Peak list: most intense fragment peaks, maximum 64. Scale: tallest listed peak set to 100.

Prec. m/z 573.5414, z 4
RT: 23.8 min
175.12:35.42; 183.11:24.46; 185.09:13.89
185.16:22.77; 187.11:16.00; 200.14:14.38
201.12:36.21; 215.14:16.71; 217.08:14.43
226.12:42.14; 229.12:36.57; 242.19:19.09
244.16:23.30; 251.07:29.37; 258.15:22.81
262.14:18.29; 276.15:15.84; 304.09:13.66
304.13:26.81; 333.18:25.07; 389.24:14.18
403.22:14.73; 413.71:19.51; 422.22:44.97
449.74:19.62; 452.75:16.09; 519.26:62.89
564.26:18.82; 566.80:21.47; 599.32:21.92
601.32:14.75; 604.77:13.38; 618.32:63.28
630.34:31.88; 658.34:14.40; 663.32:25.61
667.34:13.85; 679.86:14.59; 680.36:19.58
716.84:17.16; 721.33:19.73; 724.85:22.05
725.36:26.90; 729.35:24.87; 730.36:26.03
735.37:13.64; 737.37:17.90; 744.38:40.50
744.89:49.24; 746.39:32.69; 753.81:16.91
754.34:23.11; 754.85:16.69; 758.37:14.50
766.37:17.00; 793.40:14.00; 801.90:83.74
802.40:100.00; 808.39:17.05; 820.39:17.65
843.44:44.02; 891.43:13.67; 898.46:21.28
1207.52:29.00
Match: KLPSGANHVVESNDPQVWADK
Estimated confidence: 99%
Alternative assignments: none close
PTMs: none
Explained intensity: 30%
Cleavages seen: 11 of 20
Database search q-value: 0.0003
Neutral mass: 2290.136 Da
Residues whose order the peaks leave open: K1-L2, P3-H8, V10-E11, S12-N13, D20-K21
Peak assignments: 242.19 b2, 262.14 y2, 333.18 y3, 403.22 b8++, 413.71 y7-NH3++, 422.22 y7++, 452.75 b9++, 519.26 y4, 566.80 b11++, 601.32 b12-H2O++, 618.32 y5, 658.34 b13-H2O++, 667.34 b13++, 724.85 b14++, 725.36 b14++ M+1, 729.35 y6-NH3, 746.39 y6, 843.44 y7

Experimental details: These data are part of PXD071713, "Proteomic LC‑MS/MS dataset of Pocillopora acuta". The origin of the sample is Pocillopora acuta. For digestion, trypsin was used. Fragmentation by HCD; spectra measured on Q Exactive HF.